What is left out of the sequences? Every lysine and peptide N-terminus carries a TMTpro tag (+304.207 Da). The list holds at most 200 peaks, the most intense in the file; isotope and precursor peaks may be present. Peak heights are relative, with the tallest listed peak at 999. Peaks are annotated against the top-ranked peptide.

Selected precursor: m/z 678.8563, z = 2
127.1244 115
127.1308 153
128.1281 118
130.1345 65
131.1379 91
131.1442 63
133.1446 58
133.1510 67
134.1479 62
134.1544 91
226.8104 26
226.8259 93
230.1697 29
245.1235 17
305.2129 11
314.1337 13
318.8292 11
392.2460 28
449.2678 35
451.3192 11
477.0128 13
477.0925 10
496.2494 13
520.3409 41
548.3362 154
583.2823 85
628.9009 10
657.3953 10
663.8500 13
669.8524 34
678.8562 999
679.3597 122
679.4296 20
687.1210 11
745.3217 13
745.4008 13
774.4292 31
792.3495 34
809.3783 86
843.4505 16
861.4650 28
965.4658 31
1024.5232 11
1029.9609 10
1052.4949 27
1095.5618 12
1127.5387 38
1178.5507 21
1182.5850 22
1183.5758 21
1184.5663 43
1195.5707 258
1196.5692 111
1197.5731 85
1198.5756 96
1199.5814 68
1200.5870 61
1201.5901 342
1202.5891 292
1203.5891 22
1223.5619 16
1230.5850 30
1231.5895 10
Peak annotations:
* 496.25 = y4
* 583.28 = y5 +S
* 809.38 = y7 +PE
* 965.47 = y9 +GV
* 392.25 = b1 +S
* 449.27 = b2 +G
* 548.34 = b3 +V
* 774.43 = b5 +PE
* 861.47 = b6 +S
* 1024.52 = b7 +Y
* 1095.56 = b8 +A
* 1182.59 = b9 +S
* 245.12 = y2-NH3
* 792.35 = y7-NH3
* 843.45 = b6-H2O
* 520.34 = a3
* 669.85 = precursor-H2O++
* 678.86 = precursor++
* 314.13 = internal-PES
* 305.21 = cleaved tag
* 127.12 = tag reporter
* 127.13 = tag reporter
* 128.13 = tag reporter
* 130.13 = tag reporter
* 131.14 = tag reporter
* 131.14 = tag reporter
* 133.14 = tag reporter
* 133.15 = tag reporter
* 134.15 = tag reporter
* 134.15 = tag reporter
* 679.36 = precursor++ M+1
Leading candidate: SGVPESYASR, 0.99
Modified residues: only the fixed ones
Calculated mass: 1355.7006 Da
Mass error: -1.9 ppm
Organism: Bdellovibrio bacteriovorus
Precursor neutral mass: 1355.698 Da
Order not fixed by the main ion series: P4-E5

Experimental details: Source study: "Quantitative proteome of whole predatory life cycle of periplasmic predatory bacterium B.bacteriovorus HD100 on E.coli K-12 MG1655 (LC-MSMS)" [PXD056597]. Organism(s): Bdellovibrio bacteriovorus HD100. Sample details: strain: HD100 and K-12 MG1655; material: cell pellet; genotype: wild type; medium: Ca/HEPES buffer. The protease here was trypsin. MS instrument: Orbitrap Fusion Lumos.